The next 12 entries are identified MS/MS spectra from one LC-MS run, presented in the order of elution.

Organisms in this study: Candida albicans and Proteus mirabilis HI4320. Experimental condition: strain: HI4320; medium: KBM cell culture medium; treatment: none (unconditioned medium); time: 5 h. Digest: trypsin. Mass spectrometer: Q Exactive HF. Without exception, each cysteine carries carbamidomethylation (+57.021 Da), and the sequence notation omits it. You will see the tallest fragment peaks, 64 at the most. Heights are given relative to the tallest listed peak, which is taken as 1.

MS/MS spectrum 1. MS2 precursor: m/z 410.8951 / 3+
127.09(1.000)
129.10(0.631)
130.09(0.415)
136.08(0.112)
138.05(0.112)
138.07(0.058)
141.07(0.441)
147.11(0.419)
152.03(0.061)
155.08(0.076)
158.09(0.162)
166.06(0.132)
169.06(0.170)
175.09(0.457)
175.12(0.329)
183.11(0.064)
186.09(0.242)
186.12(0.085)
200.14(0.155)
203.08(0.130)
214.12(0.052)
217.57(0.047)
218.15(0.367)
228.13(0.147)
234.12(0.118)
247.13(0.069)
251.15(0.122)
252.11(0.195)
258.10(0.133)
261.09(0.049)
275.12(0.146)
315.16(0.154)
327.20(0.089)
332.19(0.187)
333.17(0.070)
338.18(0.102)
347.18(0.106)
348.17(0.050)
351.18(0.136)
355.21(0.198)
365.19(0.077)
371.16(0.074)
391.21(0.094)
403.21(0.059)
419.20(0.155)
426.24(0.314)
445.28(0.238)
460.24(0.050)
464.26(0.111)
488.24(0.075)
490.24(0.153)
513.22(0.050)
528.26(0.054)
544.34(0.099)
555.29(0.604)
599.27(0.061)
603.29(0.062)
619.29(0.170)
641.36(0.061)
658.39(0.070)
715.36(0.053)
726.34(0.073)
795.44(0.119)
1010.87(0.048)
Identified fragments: {"129.10": "y1-H2O", "130.09": "y1-NH3", "147.11": "y1", "158.09": "a2", "169.06": "b2-NH3", "186.09": "b2", "200.14": "y2-H2O", "218.15": "y2", "315.16": "y3-NH3", "327.20": "NVL internal", "332.19": "y3", "351.18": "HNV internal", "365.19": "NIH internal", "419.20": "b4-NH3", "445.28": "y4", "464.26": "HNVL internal", "488.24": "HHNV internal", "544.34": "y5", "641.36": "y6-NH3", "658.39": "y6", "795.44": "y7"}
Match: ANIHHNVLNAK [confident, 99%]
Mods: none | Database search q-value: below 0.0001

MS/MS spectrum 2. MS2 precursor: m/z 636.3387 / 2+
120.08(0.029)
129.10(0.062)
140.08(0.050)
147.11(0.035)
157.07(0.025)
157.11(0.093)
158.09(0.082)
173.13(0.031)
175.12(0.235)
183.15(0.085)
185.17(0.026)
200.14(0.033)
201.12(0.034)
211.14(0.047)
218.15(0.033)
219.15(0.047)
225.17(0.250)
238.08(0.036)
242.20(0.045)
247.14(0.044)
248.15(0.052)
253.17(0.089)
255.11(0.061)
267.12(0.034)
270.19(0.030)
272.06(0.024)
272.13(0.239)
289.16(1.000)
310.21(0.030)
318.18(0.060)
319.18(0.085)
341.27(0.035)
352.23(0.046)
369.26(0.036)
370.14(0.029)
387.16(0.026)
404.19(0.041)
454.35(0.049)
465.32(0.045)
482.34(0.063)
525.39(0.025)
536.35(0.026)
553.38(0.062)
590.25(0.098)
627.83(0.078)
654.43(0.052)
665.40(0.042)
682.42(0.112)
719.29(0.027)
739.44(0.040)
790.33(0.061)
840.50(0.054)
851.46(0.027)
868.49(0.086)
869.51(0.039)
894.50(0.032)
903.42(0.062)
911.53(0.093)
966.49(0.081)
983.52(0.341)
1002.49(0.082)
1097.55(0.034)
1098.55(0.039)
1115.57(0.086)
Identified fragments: {"157.11": "y1-H2O", "158.09": "y1-NH3", "175.12": "y1", "242.20": "a2", "253.17": "b2-NH3", "270.19": "b2", "272.13": "y2-NH3", "289.16": "y2", "341.27": "a3", "352.23": "b3-NH3", "369.26": "b3", "387.16": "y3-NH3", "404.19": "y3", "454.35": "a4", "465.32": "b4-NH3", "482.34": "b4", "525.39": "a5", "536.35": "b5-NH3", "553.38": "b5", "590.25": "y5", "627.83": "precursor-NH3++", "654.43": "a6", "665.40": "b6-NH3", "682.42": "b6", "719.29": "y6", "739.44": "b7", "790.33": "y7", "840.50": "a8", "851.46": "b8-NH3", "868.49": "b8", "903.42": "y8", "966.49": "b9-NH3", "983.52": "b9", "1002.49": "y9", "1097.55": "b10", "1098.55": "y10-NH3", "1115.57": "y10"}
Match: RIVLAEGEDNR [confident, 99%]
Mods: none | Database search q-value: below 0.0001

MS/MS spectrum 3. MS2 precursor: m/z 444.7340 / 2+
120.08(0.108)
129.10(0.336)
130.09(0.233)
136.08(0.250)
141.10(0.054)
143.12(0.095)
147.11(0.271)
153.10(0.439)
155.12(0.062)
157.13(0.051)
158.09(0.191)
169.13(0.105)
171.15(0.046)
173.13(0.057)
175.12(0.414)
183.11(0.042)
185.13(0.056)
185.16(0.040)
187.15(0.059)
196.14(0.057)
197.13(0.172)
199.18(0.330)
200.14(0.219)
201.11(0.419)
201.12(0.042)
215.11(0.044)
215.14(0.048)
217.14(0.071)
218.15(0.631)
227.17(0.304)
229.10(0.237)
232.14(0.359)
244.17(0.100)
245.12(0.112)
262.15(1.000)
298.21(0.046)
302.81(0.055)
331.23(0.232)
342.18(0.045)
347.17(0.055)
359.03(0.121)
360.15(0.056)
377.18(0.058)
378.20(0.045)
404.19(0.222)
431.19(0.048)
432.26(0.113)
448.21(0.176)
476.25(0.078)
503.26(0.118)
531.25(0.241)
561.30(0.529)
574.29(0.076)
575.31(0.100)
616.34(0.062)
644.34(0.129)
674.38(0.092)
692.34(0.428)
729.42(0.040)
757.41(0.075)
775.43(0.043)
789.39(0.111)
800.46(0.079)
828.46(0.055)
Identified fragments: {"158.09": "y1-NH3", "169.13": "a2", "175.12": "y1", "197.13": "b2", "245.12": "y2-NH3", "262.15": "y2", "342.18": "PML internal", "360.15": "y3-NH3", "377.18": "y3", "431.19": "y4-NH3", "448.21": "y4", "561.30": "y5", "692.34": "y6", "789.39": "y7"}
Match: VPMLADSR [confident, 99%]
Mods: none | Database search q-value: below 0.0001

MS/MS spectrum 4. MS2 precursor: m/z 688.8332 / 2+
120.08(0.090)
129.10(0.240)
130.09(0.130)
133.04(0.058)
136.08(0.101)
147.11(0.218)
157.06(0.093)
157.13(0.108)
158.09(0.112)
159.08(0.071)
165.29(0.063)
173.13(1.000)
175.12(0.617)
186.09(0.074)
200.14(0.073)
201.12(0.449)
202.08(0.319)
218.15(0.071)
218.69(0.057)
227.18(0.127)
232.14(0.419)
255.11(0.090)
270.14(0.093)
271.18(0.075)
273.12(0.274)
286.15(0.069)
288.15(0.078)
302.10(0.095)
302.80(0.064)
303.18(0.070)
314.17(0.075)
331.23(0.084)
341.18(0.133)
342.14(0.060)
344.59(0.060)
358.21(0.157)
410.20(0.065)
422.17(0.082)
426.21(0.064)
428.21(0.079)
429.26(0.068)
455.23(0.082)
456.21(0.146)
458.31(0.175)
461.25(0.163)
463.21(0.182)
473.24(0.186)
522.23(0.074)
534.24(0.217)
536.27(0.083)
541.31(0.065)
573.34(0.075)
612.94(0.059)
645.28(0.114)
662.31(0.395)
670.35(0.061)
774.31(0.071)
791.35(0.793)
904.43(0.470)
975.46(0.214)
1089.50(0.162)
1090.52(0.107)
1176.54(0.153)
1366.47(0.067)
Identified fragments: {"133.04": "imm(C(cam))", "158.09": "y1-NH3", "173.13": "a2", "175.12": "y1", "186.09": "NA internal", "201.12": "b2", "202.08": "SN internal", "255.11": "SNA-H2O internal", "270.14": "b3-H2O", "273.12": "SNA internal", "286.15": "y2-NH3", "288.15": "b3", "303.18": "y2", "428.21": "NAIE internal", "455.23": "b5-H2O", "456.21": "b5-NH3", "463.21": "y3", "473.24": "b5", "534.24": "y4", "645.28": "y5-NH3", "662.31": "y5", "791.35": "y6", "904.43": "y7", "975.46": "y8", "1089.50": "y9", "1176.54": "y10"}
Match: SLSNAIEQACQR [confident, 99%]
Mods: only the fixed ones | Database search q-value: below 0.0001

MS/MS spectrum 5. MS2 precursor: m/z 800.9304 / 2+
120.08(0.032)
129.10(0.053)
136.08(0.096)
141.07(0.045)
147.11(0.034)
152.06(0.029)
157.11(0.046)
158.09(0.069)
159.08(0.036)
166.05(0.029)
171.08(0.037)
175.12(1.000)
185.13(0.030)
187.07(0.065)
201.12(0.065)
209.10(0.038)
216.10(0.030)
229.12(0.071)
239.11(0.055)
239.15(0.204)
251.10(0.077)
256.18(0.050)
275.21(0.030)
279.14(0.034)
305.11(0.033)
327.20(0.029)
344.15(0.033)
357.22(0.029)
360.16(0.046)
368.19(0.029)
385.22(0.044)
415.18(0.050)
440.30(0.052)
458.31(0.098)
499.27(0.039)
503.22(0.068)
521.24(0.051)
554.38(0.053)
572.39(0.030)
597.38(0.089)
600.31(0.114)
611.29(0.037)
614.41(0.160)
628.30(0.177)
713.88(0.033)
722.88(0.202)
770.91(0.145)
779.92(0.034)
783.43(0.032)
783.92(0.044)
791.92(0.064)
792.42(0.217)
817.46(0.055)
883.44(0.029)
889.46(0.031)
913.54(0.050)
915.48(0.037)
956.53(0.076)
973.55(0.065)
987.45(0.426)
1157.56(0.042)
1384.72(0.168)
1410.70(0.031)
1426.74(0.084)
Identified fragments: {"120.08": "imm(F)", "157.11": "y1-H2O", "158.09": "y1-NH3", "175.12": "y1", "185.13": "AL internal", "239.15": "b2-NH3", "256.18": "b2", "357.22": "a3", "360.16": "PFD internal", "368.19": "b3-NH3", "385.22": "b3", "440.30": "VALR internal", "499.27": "b4", "597.38": "y5-NH3", "600.31": "y10-NH3++", "614.41": "y5", "628.30": "b5", "713.88": "b12++", "791.92": "precursor-H2O++", "792.42": "precursor-NH3++", "956.53": "y8-NH3", "973.55": "y8", "987.45": "b8", "1157.56": "b10", "1426.74": "b12"}
Match: VRENEPFDVALRR [confident, 99%]
Mods: none | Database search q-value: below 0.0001

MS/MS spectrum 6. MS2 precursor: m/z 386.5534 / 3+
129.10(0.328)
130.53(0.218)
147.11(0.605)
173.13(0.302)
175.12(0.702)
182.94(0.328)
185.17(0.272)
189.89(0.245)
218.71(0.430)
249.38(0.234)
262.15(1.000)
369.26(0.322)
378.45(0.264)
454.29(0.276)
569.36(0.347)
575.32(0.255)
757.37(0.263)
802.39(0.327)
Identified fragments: {"175.12": "y1", "262.15": "y2", "369.26": "b3"}
Match: IRVPMLADSR [fairly confident, 90%]
Mods: none | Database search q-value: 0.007

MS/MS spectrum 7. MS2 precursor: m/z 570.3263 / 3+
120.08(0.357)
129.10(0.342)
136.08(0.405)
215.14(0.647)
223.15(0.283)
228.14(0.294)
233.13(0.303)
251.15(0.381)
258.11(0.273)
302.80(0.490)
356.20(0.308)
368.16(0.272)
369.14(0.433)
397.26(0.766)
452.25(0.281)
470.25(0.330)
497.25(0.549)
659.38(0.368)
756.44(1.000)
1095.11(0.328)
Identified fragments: {"129.10": "y1-H2O", "136.08": "imm(Y)", "215.14": "a2", "223.15": "HI-CO internal", "228.14": "VQ internal", "251.15": "HI internal", "258.11": "QE internal", "397.26": "y3", "452.25": "b4-H2O", "470.25": "b4", "497.25": "PYVH internal", "659.38": "y5", "756.44": "y6"}
Match: EIVQQELLPYVHIK [fairly confident, 90%]
Mods: none | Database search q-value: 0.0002

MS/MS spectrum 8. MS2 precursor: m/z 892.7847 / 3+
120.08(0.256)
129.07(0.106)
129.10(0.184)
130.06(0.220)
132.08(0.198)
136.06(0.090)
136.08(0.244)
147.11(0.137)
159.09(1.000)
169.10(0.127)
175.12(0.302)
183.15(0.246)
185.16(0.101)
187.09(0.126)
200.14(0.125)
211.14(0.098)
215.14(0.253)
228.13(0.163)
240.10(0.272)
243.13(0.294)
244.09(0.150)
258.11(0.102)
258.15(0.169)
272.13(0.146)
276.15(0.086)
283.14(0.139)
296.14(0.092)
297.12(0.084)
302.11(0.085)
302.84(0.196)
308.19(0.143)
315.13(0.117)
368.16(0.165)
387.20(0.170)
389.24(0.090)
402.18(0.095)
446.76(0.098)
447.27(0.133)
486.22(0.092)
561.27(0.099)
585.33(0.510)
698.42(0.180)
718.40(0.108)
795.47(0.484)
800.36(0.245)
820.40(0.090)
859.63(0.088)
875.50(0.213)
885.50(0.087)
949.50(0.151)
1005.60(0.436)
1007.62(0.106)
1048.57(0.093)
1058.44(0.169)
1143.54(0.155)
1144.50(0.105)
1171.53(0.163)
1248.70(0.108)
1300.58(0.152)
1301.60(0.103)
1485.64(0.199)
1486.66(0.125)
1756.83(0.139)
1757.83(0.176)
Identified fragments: {"159.09": "imm(W)", "175.12": "y1", "258.15": "SGI internal", "297.12": "EQG-H2O internal", "308.19": "LPP internal", "315.13": "EQG internal", "387.20": "b3", "389.24": "y7-H2O++", "446.76": "y8++", "585.33": "y5", "698.42": "y6", "795.47": "y7", "800.36": "b7", "875.50": "y8-NH3", "1005.60": "y9", "1058.44": "b10", "1171.53": "b11", "1248.70": "y11", "1300.58": "b12", "1485.64": "b14"}
Match: ETRPNSDNSGIEQGWLPPLPAIER [confident, 99%]
Mods: none | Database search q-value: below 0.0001

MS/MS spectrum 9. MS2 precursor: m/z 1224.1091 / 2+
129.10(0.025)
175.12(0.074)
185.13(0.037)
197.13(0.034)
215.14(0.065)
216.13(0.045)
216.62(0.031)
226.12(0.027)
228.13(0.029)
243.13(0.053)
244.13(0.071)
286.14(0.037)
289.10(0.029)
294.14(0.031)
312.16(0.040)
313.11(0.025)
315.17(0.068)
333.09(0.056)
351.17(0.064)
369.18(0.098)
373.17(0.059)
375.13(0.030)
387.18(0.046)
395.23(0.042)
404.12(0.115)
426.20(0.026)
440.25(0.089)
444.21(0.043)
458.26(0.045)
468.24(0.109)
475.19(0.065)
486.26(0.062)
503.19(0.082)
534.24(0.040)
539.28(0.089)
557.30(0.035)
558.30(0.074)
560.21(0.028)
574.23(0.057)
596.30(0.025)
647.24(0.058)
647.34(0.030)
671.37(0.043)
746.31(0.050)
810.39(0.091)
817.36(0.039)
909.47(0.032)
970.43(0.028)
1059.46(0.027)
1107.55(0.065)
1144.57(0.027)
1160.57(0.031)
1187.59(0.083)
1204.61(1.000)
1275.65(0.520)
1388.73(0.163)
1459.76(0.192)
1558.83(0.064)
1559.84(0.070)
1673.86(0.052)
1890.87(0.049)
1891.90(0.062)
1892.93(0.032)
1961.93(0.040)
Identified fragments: {"175.12": "y1", "185.13": "AI internal", "215.14": "a2", "226.12": "SGV-H2O internal", "228.13": "GVA internal", "243.13": "b2", "244.13": "SGV internal", "286.14": "DVA internal", "289.10": "CQ internal", "312.16": "b3-H2O", "315.17": "SGVA internal", "333.09": "GCD internal", "369.18": "b4-H2O", "375.13": "CDV internal", "387.18": "b4", "395.23": "PPTV internal", "404.12": "AGCD internal", "458.26": "a5", "468.24": "b5-H2O", "486.26": "b5", "534.24": "y4", "539.28": "b6-H2O", "557.30": "b6", "596.30": "b7-H2O", "647.34": "y5", "671.37": "PPTVYL internal", "810.39": "y6", "909.47": "y7", "970.43": "b10-H2O", "1059.46": "b11", "1107.55": "y9", "1187.59": "y10-NH3", "1204.61": "y10", "1275.65": "y11", "1388.73": "y12", "1459.76": "y13", "1558.83": "y14", "1559.84": "y14 13C", "1673.86": "y15", "1961.93": "y18"}
Match: EISGVAGCDVAIAPPTVYLCQAR [confident, 99%]
Mods: only the fixed ones | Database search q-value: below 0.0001

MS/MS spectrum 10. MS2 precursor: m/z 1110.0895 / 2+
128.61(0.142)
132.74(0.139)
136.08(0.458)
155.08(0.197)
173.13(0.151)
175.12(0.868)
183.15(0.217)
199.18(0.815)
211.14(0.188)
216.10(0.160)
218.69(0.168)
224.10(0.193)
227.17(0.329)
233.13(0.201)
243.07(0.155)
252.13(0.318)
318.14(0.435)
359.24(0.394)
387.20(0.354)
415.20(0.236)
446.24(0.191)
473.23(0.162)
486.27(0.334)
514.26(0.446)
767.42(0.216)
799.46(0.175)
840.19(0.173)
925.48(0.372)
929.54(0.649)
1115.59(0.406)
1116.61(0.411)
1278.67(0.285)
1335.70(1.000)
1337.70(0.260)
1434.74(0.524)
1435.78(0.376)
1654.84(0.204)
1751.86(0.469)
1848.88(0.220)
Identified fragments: {"136.08": "imm(Y)", "155.08": "PG internal", "175.12": "y1", "199.18": "a2", "227.17": "b2", "252.13": "PPG internal", "318.14": "PGY internal", "359.24": "y3", "415.20": "PPGY internal", "514.26": "PPGYV internal", "767.42": "b8-H2O", "929.54": "y9", "1115.59": "y11", "1116.61": "y11 13C", "1278.67": "y12", "1335.70": "y13", "1434.74": "y14", "1654.84": "y16"}
Match: LIGSPPGYVGYGEGGILTEAIR [fairly confident, 90%]
Mods: none | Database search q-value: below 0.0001

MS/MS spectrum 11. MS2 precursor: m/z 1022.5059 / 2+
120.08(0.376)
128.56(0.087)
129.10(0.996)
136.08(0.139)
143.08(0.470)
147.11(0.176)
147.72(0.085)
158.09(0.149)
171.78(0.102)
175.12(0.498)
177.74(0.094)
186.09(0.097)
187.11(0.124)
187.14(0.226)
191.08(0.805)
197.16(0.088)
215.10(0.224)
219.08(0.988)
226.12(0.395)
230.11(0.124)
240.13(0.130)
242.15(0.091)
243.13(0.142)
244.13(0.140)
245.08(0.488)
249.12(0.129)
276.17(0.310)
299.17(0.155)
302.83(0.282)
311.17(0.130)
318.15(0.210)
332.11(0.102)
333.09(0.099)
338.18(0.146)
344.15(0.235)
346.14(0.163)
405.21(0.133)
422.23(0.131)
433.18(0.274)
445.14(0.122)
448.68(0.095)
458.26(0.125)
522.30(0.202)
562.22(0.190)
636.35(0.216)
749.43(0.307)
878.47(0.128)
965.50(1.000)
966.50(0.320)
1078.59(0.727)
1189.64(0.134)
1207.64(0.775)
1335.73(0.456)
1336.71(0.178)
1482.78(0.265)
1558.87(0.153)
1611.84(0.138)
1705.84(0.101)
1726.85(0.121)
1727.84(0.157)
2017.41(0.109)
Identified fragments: {"120.08": "imm(F)", "136.08": "imm(Y)", "158.09": "y1-NH3", "175.12": "y1", "186.09": "NA internal", "187.11": "VD-CO internal", "191.08": "a2", "215.10": "VD internal", "219.08": "b2", "243.13": "EI internal", "245.08": "DE internal", "276.17": "FK internal", "299.17": "INA internal", "318.15": "b3", "338.18": "y2", "344.15": "VDE internal", "346.14": "MVD internal", "405.21": "EFK internal", "433.18": "b4", "458.26": "KEIS internal", "522.30": "y4", "562.22": "b5", "636.35": "y5", "749.43": "y6", "878.47": "y7", "965.50": "y8", "1078.59": "y9", "1189.64": "y10-H2O", "1207.64": "y10", "1335.73": "y11", "1482.78": "y12", "1611.84": "y13", "1726.85": "y14"}
Match: SMVDEFKEISEINALYR [confident, 99%]
Mods: none | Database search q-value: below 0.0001

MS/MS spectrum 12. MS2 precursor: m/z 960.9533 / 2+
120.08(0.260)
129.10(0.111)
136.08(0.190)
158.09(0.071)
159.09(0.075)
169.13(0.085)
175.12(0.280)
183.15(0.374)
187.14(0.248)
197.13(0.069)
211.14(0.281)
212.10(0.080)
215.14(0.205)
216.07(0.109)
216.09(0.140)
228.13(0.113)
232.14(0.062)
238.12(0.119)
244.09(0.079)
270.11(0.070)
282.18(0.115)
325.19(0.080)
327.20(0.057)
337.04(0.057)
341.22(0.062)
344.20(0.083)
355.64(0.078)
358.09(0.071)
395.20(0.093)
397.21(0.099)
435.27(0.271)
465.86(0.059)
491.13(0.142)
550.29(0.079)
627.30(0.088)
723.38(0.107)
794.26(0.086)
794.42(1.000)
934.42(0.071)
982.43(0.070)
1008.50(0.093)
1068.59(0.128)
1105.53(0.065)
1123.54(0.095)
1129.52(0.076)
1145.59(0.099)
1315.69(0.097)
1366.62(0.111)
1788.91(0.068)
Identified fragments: {"120.08": "imm(F)", "158.09": "y1-NH3", "175.12": "y1", "228.13": "a3", "238.12": "b3-H2O", "282.18": "PLA internal", "397.21": "PLAD internal", "435.27": "y3", "550.29": "y4", "794.42": "y6", "1008.50": "y8", "1105.53": "y9-H2O", "1123.54": "y9", "1366.62": "y11"}
Match: GTPLADNEDVDPFDFIR [fairly confident, 90%]
Mods: none | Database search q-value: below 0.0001